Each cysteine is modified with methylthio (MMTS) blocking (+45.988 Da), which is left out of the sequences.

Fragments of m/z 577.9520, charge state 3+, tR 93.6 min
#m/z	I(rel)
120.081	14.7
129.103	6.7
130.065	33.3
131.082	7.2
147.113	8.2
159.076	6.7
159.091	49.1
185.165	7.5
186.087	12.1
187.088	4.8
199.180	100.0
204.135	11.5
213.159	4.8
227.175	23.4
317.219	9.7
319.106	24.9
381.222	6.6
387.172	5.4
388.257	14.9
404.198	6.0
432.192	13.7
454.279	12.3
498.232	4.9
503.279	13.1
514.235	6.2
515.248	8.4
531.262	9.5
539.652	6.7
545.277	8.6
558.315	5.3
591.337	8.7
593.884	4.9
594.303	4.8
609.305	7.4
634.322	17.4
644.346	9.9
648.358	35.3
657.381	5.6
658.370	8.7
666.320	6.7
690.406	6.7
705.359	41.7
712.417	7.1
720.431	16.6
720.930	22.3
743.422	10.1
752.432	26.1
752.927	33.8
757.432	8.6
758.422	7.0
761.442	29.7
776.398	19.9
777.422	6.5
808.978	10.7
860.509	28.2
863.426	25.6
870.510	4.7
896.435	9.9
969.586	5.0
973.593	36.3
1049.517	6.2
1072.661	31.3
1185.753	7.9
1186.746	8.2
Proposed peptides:
  ANTDLPAWSAAMDAGLK (99%)
Mods: none; Molecular formula: C75H118N20O25S; Calculated monoisotopic mass: 1730.8298 Da; Precursor mass error: +2.5 ppm; Share of listed intensity explained: 25%; Bonds covered: 11 of 16; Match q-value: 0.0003; Protein's organism: Rattus norvegicus; Order not fixed by the main ion series: A1-N2, T3-L5, P6-A7, G15-L16
Ions assigned: {"y1-H2O+": 129.103, "y1+": 147.113, "Imm-W": 159.091, "b2+": 186.087, "y3+": 317.219, "y4+": 388.257, "y5+": 503.279, "b5+": 515.248, "y12++": 609.305, "y6+": 634.322, "y7+": 705.359, "y8+": 776.398, "y9+": 863.426, "y10+": 1049.517}
Likely interfering peptide: LLGNM(+15.99)IVIVLGHHLGK (3+), giving y2+ 204.135, b2+ 227.175, y4+ 454.279, b5+ 545.277, y5+ 591.337, y6+ 648.358, b7+ 757.432, y7+ 761.442, y8+ 860.509, b8+ 870.510, b9+ 969.586, y9+ 973.593, y10+ 1072.661, y11+ 1185.753

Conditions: Derived from Rattus norvegicus. Digested with trypsin. The mass spectrometer used was Orbitrap Exploris 480, with HCD as the fragmentation method.